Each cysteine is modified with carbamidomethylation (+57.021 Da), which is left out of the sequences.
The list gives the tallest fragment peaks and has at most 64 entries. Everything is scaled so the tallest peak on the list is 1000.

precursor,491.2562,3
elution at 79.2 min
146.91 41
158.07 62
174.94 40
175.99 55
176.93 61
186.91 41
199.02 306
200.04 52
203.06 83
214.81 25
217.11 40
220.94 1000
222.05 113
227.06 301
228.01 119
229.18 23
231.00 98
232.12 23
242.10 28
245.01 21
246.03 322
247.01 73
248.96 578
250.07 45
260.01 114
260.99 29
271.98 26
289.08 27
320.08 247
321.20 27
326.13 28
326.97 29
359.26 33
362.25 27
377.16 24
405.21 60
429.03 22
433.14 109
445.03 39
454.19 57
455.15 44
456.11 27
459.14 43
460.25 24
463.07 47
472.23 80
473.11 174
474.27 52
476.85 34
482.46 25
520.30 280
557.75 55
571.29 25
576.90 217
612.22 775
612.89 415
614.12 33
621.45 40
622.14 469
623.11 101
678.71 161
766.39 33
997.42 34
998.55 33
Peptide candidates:
1. TFAISPGHMNQLR - 90%
PTMs: none
Theoretical neutral mass: 1470.7402 Da
Explained intensity: 45%
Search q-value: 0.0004
Neutral mass: 1470.747 Da
Fragment assignments:
220.94: a2
612.22: y11^2
248.96: b2
520.30: b5 or y9^2
320.08: b3
576.90: y10^2
433.14: b4
231.00: b2-H2O
158.07: y1-NH3
174.94: y1
476.85: y8^2

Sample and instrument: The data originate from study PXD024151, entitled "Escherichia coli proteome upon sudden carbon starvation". The biological material was derived from Escherichia coli. The sample: material: cells. Digestion of the proteins employed trypsin. Acquisition: CID on LTQ Orbitrap Elite. Expect fragment mass errors of up to 0.5 m/z.